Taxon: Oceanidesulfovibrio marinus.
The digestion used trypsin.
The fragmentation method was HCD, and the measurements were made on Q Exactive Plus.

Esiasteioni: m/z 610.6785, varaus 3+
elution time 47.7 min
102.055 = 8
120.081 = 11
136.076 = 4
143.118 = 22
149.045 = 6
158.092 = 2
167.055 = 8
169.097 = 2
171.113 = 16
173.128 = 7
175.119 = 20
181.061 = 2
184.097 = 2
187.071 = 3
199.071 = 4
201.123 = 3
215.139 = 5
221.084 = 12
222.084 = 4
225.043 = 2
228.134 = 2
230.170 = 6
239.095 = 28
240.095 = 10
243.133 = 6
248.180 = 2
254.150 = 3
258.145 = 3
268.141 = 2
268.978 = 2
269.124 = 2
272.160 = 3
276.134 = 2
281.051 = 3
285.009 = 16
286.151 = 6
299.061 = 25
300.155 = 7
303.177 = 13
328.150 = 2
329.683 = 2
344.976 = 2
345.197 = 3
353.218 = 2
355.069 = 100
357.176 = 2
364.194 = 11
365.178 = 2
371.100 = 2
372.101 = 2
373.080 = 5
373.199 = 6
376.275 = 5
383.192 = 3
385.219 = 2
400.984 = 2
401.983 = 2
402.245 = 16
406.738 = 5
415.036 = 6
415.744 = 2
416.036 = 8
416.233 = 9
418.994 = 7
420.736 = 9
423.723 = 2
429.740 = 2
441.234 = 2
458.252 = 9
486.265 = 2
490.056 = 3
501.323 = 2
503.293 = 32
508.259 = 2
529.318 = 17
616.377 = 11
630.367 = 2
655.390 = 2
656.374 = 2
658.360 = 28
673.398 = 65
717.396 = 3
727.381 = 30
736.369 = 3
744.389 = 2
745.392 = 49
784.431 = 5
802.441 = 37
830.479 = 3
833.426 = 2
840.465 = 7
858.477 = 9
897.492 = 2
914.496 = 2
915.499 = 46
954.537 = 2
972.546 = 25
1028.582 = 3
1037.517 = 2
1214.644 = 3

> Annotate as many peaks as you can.
175.12 y1
303.18 y2
402.25 y3
503.29 y4
616.38 y5
673.40 y6
802.44 y7
972.55 y9
345.20 b1
416.23 b2
529.32 b3
658.36 b4
745.39 b5
858.48 b6
915.50 b7
1028.58 b8
1214.64 b10
158.09 y1-NH3
286.15 y2-NH3
385.22 y3-NH3
486.27 y4-NH3
655.39 y6-H2O
656.37 y6-NH3
784.43 y7-H2O
954.54 y9-H2O
727.38 b5-H2O
840.47 b6-H2O
897.49 b7-H2O
501.32 a3
630.37 a4
717.40 a5
830.48 a6
143.12 int(IG-CO)
171.11 int(IG)
173.13 int(SI-CO)
187.07 int(EG)
201.12 int(SI)
215.14 int(LT)
228.13 int(VQ)
243.13 int(LE)
254.15 int(GLT-H2O)
258.15 int(SIG)
272.16 int(GLT)
300.16 int(GLE)
357.18 int(GLEG)
102.06 imm E
230.17 whole tag

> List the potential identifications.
{"[+229.1629]-DALESIGLEGLTVQR": "very high"}

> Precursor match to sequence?
m/z calculated: 610.6772. Resulting error: +2.1 ppm.

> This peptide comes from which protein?
Protein-export membrane protein SecF (secF, A0A6P1ZKZ6), residues 69 to 83.